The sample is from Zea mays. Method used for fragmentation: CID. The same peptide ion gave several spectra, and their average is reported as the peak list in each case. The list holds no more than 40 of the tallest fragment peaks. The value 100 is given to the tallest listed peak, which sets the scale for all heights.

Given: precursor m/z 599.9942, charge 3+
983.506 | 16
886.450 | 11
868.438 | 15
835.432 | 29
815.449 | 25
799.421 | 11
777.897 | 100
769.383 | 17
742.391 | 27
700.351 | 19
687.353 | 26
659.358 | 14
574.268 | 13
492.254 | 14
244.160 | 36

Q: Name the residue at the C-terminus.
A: Lysine, i.e. K.

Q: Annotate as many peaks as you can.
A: 244.160 (y2); 700.351 (y6); 799.421 (y7); 886.450 (y8); 983.506 (y9); 492.254 (y9²⁺); 742.391 (y13²⁺); 835.432 (y14²⁺); 574.268 (b4); 687.353 (b5); 815.449 (b6); 777.897 (b13²⁺); 868.438 (y8-H2O); 769.383 (b13-NH3²⁺); 659.358 (a5)

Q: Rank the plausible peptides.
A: KWC(cam)VLKPSVNLNDPK
Confidence: 0.99

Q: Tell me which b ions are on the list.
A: b4, b5, b6 and b13.